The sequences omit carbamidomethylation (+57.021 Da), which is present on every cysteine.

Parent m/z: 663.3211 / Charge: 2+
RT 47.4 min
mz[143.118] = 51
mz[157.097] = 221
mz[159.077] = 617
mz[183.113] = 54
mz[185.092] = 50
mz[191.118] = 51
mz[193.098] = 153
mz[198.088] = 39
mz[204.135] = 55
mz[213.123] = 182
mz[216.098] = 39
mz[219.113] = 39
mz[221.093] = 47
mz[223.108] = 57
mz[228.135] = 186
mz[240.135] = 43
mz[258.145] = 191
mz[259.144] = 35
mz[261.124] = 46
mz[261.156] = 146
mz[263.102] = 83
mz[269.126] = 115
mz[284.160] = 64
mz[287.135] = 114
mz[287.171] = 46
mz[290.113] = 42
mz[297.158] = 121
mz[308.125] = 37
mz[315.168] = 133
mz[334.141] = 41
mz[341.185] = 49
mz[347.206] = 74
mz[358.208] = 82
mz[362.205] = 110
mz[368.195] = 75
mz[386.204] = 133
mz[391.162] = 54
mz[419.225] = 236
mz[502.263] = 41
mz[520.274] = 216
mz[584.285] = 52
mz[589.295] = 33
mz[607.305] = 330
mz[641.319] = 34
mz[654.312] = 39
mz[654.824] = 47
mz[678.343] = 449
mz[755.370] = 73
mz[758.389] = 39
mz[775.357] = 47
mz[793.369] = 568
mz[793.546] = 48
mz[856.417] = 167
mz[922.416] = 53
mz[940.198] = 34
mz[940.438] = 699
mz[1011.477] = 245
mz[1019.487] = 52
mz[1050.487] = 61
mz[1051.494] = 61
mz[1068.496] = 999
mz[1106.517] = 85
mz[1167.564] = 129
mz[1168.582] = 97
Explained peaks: 204.14: y_2 +GK | 261.16: y_3 +G | 362.21: y_4 +T | 419.23: y_5 +G | 520.27: y_6 +T | 607.31: y_7 +S | 678.34: y_8 +A | 793.37: y_9 +D | 940.44: y_10 +F | 1011.48: y_11 +A | 1068.50: y_12 +G | 1167.56: y_13 +V | 584.29: y_13²⁺ | 159.08: b_2 +SA | 258.15: b_3 +V | 315.17: b_4 +G | 386.20: b_5 +A | 502.26: y_6-H2O | 589.30: y_7-H2O | 775.36: y_9-H2O | 1050.49: y_12-H2O | 240.14: b_3-H2O | 297.16: b_4-H2O | 368.20: b_5-H2O | 287.17: a_4 | 358.21: a_5 | 654.31: prec-H2O²⁺ | 157.10: internal VG | 191.12: internal AF-CO | 198.09: internal GTG-H2O | 216.10: internal GTG | 219.11: internal AF | 228.14: internal AVG | 263.10: internal FD | 334.14: internal AFD | 391.16: internal GAFD | 1051.49: y_12-H2O+i
ID: SAVGAFDASTGTGGK, high
Mods: none
Calculated monoisotopic mass: 1324.6259 Da
Explained intensity: 78%
Bond coverage: 12 of 14
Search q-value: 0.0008
From protein: Uncharacterized protein (RvY_05747-1, A0A1D1UZ42)
Neutral mass: 1324.628 Da
Termini: one end was not made by the enzyme
Order not fixed by the main ion series: S1-A2, G14-K15

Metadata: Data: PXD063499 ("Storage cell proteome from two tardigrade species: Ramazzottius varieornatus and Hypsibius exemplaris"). Species in the dataset: Ramazzottius varieornatus and Hypsibius exemplaris. Recorded for this sample: material: storage cells; treatment: starved 48 h. Enzymatic digestion was performed using trypsin. Recorded with HCD fragmentation (instrument: Orbitrap Exploris 480).